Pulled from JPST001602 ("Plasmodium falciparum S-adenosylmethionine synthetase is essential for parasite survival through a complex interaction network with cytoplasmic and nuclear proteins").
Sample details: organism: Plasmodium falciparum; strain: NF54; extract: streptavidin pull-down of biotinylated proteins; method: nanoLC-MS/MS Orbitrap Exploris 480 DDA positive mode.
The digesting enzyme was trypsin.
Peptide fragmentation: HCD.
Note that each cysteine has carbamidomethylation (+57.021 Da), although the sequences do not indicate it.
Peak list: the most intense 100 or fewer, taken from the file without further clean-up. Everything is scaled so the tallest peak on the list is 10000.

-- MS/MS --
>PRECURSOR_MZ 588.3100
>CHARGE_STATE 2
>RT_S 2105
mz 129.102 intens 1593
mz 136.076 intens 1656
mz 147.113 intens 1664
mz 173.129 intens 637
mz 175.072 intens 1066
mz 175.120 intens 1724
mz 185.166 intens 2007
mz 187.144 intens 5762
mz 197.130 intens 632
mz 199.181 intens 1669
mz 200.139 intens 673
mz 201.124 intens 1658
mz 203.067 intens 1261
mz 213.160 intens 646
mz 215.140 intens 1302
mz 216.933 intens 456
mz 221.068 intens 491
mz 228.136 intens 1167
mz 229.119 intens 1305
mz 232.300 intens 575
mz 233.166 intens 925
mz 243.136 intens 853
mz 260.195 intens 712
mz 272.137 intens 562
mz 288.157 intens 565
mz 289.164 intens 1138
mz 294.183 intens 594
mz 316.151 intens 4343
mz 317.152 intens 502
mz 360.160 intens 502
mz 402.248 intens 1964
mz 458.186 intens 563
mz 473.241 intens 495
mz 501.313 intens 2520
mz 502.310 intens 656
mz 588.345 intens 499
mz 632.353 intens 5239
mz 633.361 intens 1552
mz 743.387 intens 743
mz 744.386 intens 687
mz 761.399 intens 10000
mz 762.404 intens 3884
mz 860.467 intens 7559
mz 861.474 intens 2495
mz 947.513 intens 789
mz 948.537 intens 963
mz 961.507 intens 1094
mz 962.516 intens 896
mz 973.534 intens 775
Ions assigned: 175.120 -> y1 +R; 289.164 -> y2 +N; 402.248 -> y3 +L; 501.313 -> y4 +V; 632.353 -> y5 +M; 761.399 -> y6 +E; 860.467 -> y7 +V; 203.067 -> b2 +SD; 316.151 -> b3 +I; 272.137 -> y2-NH3; 743.387 -> y6-H2O; 175.072 -> a2; 288.157 -> a3; 185.166 -> int IV-CO; 200.139 -> int LN-CO; 201.124 -> int DI-CO; 213.160 -> int IV; 228.136 -> int LN; 229.119 -> int DI; 360.160 -> int VEM; 473.241 -> int IVEM; 317.152 -> b3 M+1; 633.361 -> y5 M+1; 744.386 -> y6-H2O M+1; 762.404 -> y6 M+1; 861.474 -> y7 M+1
Possible peptides:
1) SDIVEMVLNR (0.99)
Mass error: +3.3 ppm
Matched intensity: 69%
Bonds covered: 8 of 9
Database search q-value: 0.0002